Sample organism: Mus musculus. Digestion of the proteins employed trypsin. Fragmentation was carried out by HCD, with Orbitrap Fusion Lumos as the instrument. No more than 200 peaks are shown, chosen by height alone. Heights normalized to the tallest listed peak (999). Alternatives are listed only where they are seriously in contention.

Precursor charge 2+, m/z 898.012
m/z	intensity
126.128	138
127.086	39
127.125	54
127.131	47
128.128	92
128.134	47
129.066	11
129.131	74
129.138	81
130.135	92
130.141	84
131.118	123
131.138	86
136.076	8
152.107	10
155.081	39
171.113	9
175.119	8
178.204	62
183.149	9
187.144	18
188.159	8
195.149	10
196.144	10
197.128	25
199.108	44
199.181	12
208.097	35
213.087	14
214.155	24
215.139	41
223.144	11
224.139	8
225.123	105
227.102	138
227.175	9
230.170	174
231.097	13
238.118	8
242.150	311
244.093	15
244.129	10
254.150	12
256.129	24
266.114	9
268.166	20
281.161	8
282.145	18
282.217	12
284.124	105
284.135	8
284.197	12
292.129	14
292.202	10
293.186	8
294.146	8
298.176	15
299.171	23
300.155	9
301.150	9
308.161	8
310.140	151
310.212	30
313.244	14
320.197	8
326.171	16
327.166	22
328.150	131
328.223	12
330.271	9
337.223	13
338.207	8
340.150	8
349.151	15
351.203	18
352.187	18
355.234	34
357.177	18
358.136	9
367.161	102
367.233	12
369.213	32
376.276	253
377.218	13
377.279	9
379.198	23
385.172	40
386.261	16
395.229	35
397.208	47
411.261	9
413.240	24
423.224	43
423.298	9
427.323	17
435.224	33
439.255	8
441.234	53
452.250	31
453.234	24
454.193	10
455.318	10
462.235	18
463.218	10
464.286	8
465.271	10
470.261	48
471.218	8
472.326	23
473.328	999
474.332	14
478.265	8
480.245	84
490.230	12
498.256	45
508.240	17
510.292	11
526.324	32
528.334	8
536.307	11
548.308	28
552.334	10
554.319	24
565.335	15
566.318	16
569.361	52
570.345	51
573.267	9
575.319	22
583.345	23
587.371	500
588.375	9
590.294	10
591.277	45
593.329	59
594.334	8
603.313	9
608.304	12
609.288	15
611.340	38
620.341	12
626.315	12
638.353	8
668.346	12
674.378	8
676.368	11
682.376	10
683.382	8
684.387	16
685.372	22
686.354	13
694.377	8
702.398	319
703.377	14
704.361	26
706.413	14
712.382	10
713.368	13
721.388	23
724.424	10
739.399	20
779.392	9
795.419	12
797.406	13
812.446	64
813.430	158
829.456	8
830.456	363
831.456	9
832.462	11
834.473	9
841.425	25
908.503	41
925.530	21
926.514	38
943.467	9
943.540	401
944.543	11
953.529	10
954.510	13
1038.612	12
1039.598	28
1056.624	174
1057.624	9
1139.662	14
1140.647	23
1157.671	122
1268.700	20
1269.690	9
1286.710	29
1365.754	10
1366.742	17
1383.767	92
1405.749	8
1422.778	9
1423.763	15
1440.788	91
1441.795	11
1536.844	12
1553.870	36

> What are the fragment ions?
tag reporter 126.128; internal GP-28 127.086; tag reporter 127.125; tag reporter 127.131; tag reporter 128.128; tag reporter 128.134; tag reporter 129.131; tag reporter 129.138; tag reporter 130.135; tag reporter 130.141; tag reporter 131.138; internal GP 155.081; internal LG 171.113; internal TL-28 187.144; internal TL-18 197.128; internal PE-28 199.108; internal LL-28 199.181; internal ET-18 213.087; a2 214.155; internal TL 215.139; b2-18 224.139; b2-17 225.123; internal PE 227.102; internal LL 227.175; whole tag 230.170; internal ET 231.097; b2 242.150; internal QD 244.093; internal GPE-18 266.114; internal LGP 268.166; internal GPE 284.124; internal QLG 299.171; internal PET-18 310.140; internal TLL-18 310.212; internal PET 328.150; internal TLL 328.223; b3-18 337.223; b3-17 338.207; b3 355.234; internal LQD 357.177; internal QDN 358.136; y1 376.276; y1 iso1 377.279; internal GPET 385.172; b4-17 395.229; internal LGPE 397.208; internal PETL 441.234; y2-18 455.318; internal LLQD 470.261; internal LQDN 471.218; y2 473.328; y2 iso1 474.332; internal PETLL 554.319; y3-18 569.361; y3-17 570.345; y3 587.371; y3 iso1 588.375; b6-18 620.341; b6 638.353; internal PETLLQ 682.376; internal PETLLQ iso1 683.382; y4-18 684.387; y4-17 685.372; y4 702.398; y11-17^2 712.382; b7-18 721.388; b7 739.399; y5-18 812.446; y5-17 813.430; y5 830.456; y5 iso1 831.456; y13-18^2 832.462; b8-18 834.473; y6-18 925.530; y6-17 926.514; y6 943.540; y6 iso1 944.543; y7-18 1038.612; y7-17 1039.598; y7 1056.624; y7 iso1 1057.624; y8-18 1139.662; y8-17 1140.647; y8 1157.671; y9-18 1268.700; y9 1286.710; y10-18 1365.754; y10-17 1366.742; y10 1383.767; y11-18 1422.778; y11-17 1423.763; y11 1440.788; y11 iso1 1441.795; y12-17 1536.844; y12 1553.870

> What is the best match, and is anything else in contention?
LQLGPETLLQDNPK[TMT6plex] (very strong, 99%)

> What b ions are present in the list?
b2, b3, b6 and b7.